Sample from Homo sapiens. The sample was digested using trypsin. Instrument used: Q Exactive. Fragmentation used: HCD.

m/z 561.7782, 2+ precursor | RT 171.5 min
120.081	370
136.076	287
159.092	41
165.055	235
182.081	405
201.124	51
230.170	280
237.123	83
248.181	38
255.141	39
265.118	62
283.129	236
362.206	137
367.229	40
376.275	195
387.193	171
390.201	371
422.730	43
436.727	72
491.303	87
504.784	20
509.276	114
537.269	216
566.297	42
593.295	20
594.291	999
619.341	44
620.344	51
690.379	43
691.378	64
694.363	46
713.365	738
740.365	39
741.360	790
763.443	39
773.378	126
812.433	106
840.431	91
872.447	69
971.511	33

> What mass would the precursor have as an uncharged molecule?
Taking the proton mass 1.00728 off the m/z and then multiplying by 2 gives 1121.542 Da.

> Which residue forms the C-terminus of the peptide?
Tyrosine (Y).

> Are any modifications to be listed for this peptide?
Yes, list a TMT 6/10/11-plex tag on the N-terminus and carbamidomethylation on C1.

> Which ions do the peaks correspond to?
y1 = 182.081; y2 = 283.129; b1 = 390.201; b2 = 537.269; b3 = 594.291; b4 = 741.360; b5 = 840.431; y2-H2O = 265.118; a1 = 362.206; a2 = 509.276; a3 = 566.297; a4 = 713.365; a5 = 812.433; int(VT) = 201.124; imm(F) = 120.081; imm(Y) = 136.076; whole tag = 230.170

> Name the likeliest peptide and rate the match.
{"[TMT6plex]-C[Carbamidomethyl]FGFVTY": 0.99}

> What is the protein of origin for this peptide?
Heterogeneous nuclear ribonucleoprotein A0 (HNRNPA0, Q13151), residues 49 to 55.